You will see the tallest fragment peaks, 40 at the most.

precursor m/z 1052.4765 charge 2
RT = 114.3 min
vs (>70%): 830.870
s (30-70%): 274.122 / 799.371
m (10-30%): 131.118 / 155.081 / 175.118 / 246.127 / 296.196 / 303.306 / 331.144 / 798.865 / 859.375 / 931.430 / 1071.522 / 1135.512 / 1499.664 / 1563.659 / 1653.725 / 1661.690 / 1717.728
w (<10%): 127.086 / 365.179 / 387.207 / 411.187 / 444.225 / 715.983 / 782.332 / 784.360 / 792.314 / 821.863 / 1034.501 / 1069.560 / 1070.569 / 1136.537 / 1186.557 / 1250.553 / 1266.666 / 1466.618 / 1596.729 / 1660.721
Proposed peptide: IC[Carbamidomethyl]LGPPTDDGFFYEM[Oxidation]AVR
Match confidence: 0.99
Other possibilities: none in contention
Calculated monoisotopic mass: 2102.9441 Da | Precursor error: -2.7 ppm | Bond coverage: 10 of 17 | Precursor neutral mass: 2102.938 Da | Termini: one end was not made by the enzyme | Stretches of unproven order: I1-C2, T7-D8, G10-F11, Y13-V17
Identified fragments:
830.870	y14^2+
274.122	b2
799.371	y14-CH4SO^2+ 13C
798.865	y14-CH4SO^2+
1563.659	y13
1499.664	y13-CH4SO
175.118	y1
1135.512	y9
331.144	int C[Carbamidomethyl]LG
859.375	y15^2+
1717.728	y15
155.081	int GP
1071.522	y9-CH4SO
246.127	a2
931.430	y7
1250.553	y10
1660.721	y14
784.360	y6
444.225	b4
127.086	int GP-CO
411.187	int PPTD
1596.729	y14-CH4SO
1466.618	y12
387.207	b3
782.332	y13^2+
821.863	y14-H2O^2+

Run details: The sample was digested using trypsin. Which fragmentation method? HCD.